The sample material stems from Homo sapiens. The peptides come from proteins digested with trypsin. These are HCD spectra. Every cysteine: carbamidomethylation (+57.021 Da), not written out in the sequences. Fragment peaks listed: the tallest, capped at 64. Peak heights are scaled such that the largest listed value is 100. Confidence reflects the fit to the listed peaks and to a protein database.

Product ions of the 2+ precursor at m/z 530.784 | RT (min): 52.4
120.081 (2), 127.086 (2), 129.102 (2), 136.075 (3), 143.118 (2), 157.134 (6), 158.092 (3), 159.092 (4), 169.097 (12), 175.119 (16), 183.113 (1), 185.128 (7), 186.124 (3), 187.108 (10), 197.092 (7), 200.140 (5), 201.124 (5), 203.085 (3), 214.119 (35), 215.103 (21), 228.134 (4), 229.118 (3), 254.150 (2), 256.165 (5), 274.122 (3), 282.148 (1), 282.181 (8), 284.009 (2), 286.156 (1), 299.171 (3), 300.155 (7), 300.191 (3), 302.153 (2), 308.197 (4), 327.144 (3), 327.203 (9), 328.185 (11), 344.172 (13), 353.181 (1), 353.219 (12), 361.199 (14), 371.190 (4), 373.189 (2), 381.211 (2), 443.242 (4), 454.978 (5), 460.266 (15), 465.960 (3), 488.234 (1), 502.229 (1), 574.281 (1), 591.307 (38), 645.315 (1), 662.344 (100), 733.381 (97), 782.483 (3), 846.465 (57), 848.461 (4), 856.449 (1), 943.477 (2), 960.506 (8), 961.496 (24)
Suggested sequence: VN[Deamidated]LAAMVWR (almost certain)
Modifications: deamidation on N2
Formula: C48H77N13O12S
Theoretical neutral mass: 1059.5535 Da
Intensity explained: 77%
From protein: SREBP regulating gene protein (SPRING1, Q9H741)
Protein positions: 2-10
Observed mass: 1059.553 Da
Ions assigned: internal LA-CO = 157.134; y1-NH3 = 158.092; immonium W = 159.092; y1 = 175.119; internal LA = 185.128; a2 = 187.108; b2-H2O = 197.092; internal N[Deamidated]L-CO = 201.124; internal AM = 203.085; b2 = 215.103; internal N[Deamidated]L = 229.118; internal LAA = 256.165; internal AAM = 274.122; internal VW = 286.156; internal N[Deamidated]LA = 300.155; a3 = 300.191; internal AMV = 302.153; b3 = 328.185; y2-NH3 = 344.172; y2 = 361.199; internal N[Deamidated]LAA = 371.190; internal AAMV = 373.189; b4-H2O = 381.211; y3-NH3 = 443.242; y3 = 460.266; internal AMVW = 488.234; y4-NH3 = 574.281; y4 = 591.307; y5-NH3 = 645.315; y5 = 662.344; y6 = 733.381; y7 = 846.465; y8 = 961.496